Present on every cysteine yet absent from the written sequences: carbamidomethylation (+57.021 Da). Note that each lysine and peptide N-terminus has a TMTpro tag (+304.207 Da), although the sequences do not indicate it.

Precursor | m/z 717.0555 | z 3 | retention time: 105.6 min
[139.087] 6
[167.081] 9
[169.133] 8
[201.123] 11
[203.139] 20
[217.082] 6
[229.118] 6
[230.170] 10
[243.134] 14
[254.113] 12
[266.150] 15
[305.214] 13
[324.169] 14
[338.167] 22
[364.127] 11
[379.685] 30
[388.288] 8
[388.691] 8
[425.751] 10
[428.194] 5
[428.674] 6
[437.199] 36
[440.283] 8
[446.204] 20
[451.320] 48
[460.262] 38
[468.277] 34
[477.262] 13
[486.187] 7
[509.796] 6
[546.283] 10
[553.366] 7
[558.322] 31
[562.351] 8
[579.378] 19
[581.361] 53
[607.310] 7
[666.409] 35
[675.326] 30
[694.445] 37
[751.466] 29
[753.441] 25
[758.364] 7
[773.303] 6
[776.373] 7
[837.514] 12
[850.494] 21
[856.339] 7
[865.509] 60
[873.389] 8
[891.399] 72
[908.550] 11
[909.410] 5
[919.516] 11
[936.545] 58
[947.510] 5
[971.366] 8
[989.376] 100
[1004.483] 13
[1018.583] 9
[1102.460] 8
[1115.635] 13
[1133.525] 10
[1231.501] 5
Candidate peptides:
1. YLLGNAPVS[+79.9663]PSSQK (99%)
Theoretical neutral mass: 2148.1477 Da; Intensity explained: 51%; Cleavages seen: 11 of 13; Protein match: Telomeric repeat-binding factor 2-interacting protein 1 (Terf2ip, Q91VL8); Taxon: Mus musculus; Neutral mass: 2148.145 Da; Residues whose order the peaks leave open: P7-S9
Explained peaks:
305.214: tag ion
364.127: internal PVS[+79.9663]
425.751: y5++
440.283: a1+
451.320: y1+
460.262: y6-H3PO4++
468.277: b1+
509.796: y7-H3PO4++
553.366: a2+
558.322: y8-H3PO4++
562.351: y2-NH3+
579.378: y2+
581.361: b2+
607.310: y8++
666.409: y3+
694.445: b3+
751.466: b4+
753.441: y4+
837.514: a5+
850.494: y5+
865.509: b5+
908.550: a6+
919.516: b6-NH3+
936.545: b6+
1018.583: y7-H3PO4+
1115.635: b8-NH3+

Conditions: The analysed material came from Mus musculus. Sample conditions: material: pancreas tissue; extract: phosphopeptide enrichment (Fe-NTA). The proteins underwent trypsin digestion. MS2 spectra: HCD, acquired on Orbitrap Fusion Lumos.